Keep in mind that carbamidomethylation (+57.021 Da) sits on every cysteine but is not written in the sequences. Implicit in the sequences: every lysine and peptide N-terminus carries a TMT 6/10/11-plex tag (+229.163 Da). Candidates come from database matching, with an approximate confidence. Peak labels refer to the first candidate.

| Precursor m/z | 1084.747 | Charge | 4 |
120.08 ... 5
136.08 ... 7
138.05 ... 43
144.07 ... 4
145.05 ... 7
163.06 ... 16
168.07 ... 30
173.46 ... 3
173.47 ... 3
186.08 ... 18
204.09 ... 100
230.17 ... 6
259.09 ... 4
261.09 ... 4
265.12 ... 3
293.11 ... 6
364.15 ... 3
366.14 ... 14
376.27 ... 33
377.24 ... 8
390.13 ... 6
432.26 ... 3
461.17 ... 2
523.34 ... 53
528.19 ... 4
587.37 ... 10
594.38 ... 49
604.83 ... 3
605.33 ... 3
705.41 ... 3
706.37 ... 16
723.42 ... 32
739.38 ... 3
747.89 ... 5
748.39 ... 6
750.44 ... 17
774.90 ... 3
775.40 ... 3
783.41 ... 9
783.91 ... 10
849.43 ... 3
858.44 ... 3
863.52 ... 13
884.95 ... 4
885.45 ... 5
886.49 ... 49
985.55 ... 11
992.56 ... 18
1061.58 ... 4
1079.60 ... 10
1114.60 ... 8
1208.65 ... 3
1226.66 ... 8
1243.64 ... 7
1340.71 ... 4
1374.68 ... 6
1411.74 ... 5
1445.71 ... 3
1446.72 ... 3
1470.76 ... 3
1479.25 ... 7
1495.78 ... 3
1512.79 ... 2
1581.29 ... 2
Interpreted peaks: no ion series assigned
Interpretation: unidentified
Observed mass: 4334.959 Da

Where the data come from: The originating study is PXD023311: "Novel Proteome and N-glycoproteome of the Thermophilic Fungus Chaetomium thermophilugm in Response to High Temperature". Taxon: Thermochaetoides thermophila. The sample: strain: CGMCC 3.17990; material: mycelium; medium: CCM medium; time: 3 days growth; temperature: 30, 50 and 55 °C mixed in one TMT set; fraction: 8. Digestion was done with trypsin. Peptides were fragmented with HCD and the spectra were recorded on Q Exactive Plus.